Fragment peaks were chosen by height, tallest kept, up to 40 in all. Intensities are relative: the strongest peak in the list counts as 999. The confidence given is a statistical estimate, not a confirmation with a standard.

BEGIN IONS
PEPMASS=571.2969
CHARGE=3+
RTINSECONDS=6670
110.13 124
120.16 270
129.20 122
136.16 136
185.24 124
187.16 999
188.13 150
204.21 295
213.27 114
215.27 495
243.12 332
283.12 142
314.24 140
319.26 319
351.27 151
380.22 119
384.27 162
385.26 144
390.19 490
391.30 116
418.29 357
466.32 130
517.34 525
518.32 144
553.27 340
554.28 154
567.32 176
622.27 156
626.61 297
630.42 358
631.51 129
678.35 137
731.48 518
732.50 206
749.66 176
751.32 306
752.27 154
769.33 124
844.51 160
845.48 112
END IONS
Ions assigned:
m/z 204.21: y2
m/z 319.26: y3
m/z 418.29: y4
m/z 517.34: y5
m/z 630.42: y6
m/z 731.48: y7
m/z 844.51: y8
m/z 243.12: b2
m/z 390.19: b3
m/z 553.27: b4
m/z 769.33: b6
m/z 129.20: y1-H2O
m/z 187.16: y2-NH3
m/z 622.27: b5-H2O
m/z 751.32: b6-H2O
m/z 215.27: a2
m/z 120.16: imm. F
m/z 136.16: imm. Y
m/z 391.30: b3 M+1
m/z 518.32: y5 M+1
m/z 554.28: b4 M+1
m/z 631.51: y6 M+1
m/z 732.50: y7 M+1
m/z 752.27: b6-H2O M+1
m/z 845.48: y8 M+1
Possible sequences:
1) (+42.01)-AEFYSEVLTLVVDGK | 70%
2) (+42.01)-AEFYSEVLTIVVDGK | 20%
Mass alone cannot separate the I and L versions.
Neutral mass: 1710.869 Da

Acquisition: Experimental condition: organism: Salmonella enterica serovar Typhimurium; material: cells; medium: M9CA medium with glucose. Proteolysis: trypsin. The peptides were measured on Orbitrap Fusion Lumos. Fragments were measured at unit resolution, so match them within 0.5 m/z.